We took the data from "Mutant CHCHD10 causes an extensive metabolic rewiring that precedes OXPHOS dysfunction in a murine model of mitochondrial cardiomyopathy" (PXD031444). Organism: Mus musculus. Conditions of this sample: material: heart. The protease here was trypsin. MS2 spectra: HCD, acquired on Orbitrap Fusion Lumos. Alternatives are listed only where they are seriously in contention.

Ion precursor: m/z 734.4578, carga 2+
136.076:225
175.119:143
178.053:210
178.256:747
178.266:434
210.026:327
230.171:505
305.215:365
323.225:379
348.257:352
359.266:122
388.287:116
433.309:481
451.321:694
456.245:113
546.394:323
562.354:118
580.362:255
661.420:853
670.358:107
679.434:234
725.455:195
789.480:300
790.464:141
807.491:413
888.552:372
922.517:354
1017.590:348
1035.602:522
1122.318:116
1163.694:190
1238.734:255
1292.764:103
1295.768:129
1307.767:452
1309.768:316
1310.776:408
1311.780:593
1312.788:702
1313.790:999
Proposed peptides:
#1 (+304.21)-KLDQVEK(+304.21) [85%]
#2 K(+304.21)LDQVEK(+304.21) [10%]
Chemical formula: C53[13C]14H116N12[15N]4O19
Monoisotopic mass: 1466.8954 Da
Mass error: +3.9 ppm
Intensity explained: 43%
Bonds covered: 6 of 6
Source protein: ATP synthase peripheral stalk subunit OSCP, mitochondrial (Atp5po, Q9DB20)
Residues: 54-60
Species: Mus musculus
Stretches of unproven order: none
Labelled peaks for the leading candidate: whole tag (305.215), b1 (433.309), y1 (451.321), internal LDQV (456.245), b2 (546.394), y2-18 (562.354), y2 (580.362), b3 (661.420), y3 (679.434), p-18^2 (725.455), b4 (789.480), y4-17 (790.464), y4 (807.491), b5 (888.552), y5 (922.517), b6 (1017.590), y6 (1035.602)